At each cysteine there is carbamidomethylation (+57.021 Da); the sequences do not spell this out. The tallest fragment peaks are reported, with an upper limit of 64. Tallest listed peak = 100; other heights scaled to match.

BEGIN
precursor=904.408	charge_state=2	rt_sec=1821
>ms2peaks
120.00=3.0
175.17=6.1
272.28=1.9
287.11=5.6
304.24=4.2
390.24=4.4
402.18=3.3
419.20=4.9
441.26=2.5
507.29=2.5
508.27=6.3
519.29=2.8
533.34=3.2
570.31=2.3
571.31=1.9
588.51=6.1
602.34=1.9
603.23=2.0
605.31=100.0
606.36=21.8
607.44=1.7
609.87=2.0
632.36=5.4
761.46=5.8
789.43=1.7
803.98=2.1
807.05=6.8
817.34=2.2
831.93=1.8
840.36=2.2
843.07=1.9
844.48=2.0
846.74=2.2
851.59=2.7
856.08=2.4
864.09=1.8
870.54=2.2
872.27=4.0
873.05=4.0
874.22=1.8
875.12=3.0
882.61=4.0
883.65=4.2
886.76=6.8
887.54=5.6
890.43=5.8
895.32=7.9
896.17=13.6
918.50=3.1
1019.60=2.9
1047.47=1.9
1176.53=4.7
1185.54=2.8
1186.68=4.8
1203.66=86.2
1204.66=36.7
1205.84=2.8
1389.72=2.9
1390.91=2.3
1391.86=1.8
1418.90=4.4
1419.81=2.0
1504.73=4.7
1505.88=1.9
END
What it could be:
#1 FRDADPSEEELETNR, 99%
Calculated mass: 1806.8020 Da | Explained intensity: 72% | Protein match: Kinesin motor domain-containing protein (TGME49_267370, S8EYX5) | Residues: 1119-1133 | Organism: Toxoplasma gondii | Measured neutral mass: 1806.801 Da | Stretches of unproven order: F1-R2, A4-D5, P6-S7, T13-N14
Peak annotations: y1 = 175.17; b2-NH3 = 287.11; b2 = 304.24; y3 = 390.24; b3-NH3 = 402.18; b3 = 419.20; y4 = 519.29; b5 = 605.31; b5 M+1 = 606.36; y5 = 632.36; y6 = 761.46; b7 = 789.43; parent-NH3²⁺ = 896.17; b8 = 918.50; y8 = 1019.60; b9 = 1047.47; b10 = 1176.53; y10-H2O = 1185.54; y10 = 1203.66; y10 M+1 = 1204.66; y12 = 1389.72; y12 M+1 = 1390.91; y13 = 1504.73; y13 M+1 = 1505.88

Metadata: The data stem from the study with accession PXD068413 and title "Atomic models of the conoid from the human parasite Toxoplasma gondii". Organism: Toxoplasma gondii. Proteolytic enzyme: trypsin. Acquisition instrument: Orbitrap Eclipse. Fragment tolerance: 0.5 m/z.